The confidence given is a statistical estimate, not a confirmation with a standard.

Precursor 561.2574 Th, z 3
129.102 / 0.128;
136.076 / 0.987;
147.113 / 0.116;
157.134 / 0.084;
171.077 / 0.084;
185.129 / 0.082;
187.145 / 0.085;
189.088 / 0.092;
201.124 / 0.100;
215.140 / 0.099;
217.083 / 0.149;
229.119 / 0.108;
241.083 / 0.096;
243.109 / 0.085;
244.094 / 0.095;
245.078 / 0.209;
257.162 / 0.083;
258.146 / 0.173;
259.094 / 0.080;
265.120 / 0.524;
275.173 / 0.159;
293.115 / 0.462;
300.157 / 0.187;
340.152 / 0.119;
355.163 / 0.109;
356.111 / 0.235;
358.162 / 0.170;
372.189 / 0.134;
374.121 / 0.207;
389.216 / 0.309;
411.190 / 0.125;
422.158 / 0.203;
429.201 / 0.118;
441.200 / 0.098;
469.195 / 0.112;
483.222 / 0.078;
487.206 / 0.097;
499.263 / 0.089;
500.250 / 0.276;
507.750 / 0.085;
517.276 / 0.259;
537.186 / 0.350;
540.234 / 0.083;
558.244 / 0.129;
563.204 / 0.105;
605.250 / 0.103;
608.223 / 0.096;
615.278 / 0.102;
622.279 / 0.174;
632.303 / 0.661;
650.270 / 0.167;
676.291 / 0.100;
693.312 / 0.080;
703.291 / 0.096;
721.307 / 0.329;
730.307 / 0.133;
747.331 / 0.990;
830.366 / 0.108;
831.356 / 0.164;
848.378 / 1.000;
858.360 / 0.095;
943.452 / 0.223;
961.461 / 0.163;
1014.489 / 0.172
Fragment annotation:
147.113: y1+
275.173: y2+
389.216: y3+
517.276: y4+
632.303: y5+
747.331: y6+
848.378: y7+
961.461: y8+
293.115: b2+
422.158: b3+
537.186: b4+
650.270: b5+
721.307: b6+
129.102: y1-H2O+
257.162: y2-H2O+
258.146: y2-NH3+
372.189: y3-NH3+
499.263: y4-H2O+
500.250: y4-NH3+
615.278: y5-NH3+
730.307: y6-NH3+
830.366: y7-H2O+
831.356: y7-NH3+
943.452: y8-H2O+
1014.489: y9-H2O+
507.750: y9-H2O++
703.291: b6-H2O+
265.120: a2+
622.279: a5+
693.312: a6+
157.134: LA-CO internal
185.129: LA internal
187.145: LT-CO internal
189.088: TD-CO internal
201.124: DL-CO internal
215.140: LT internal
217.083: TD internal
229.119: DL internal
241.083: EE-H2O internal
243.109: QN internal
244.094: DQ internal
245.078: ED internal
259.094: EE internal
300.157: DLA internal
340.152: EDL-H2O internal
356.111: EED-H2O internal
358.162: EDL internal
374.121: EED internal
429.201: EDLA internal
487.206: EEDL internal
136.076: imm(Y)
Best hit: YEEDLALTDDQNQK
How sure: 99%
Modified residues: none | Elemental formula: C70H108N18O30 | Precursor error: +1.5 ppm | Explained intensity: 90% | Neutral mass: 1680.750 Da | Order taken from the database: Y1-E2

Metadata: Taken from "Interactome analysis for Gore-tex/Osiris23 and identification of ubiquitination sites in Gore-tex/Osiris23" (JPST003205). Organism(s): Drosophila melanogaster. The study asks how the ER protein Gore-tex/Osiris23 (Gox) drives nanopore formation in Drosophila olfactory hair cuticle through ER-phagy and endocytosis. Affinity purification mass spectrometry of tagged Gox expressed in S2 cells was used to find interacting proteins, and a PTM analysis mapped Gox ubiquitination sites. Sample conditions: strain: Schneider 2 (S2) cells; material: cultured cells; medium: Sf-900II serum-free medium. Proteolysis was carried out with trypsin.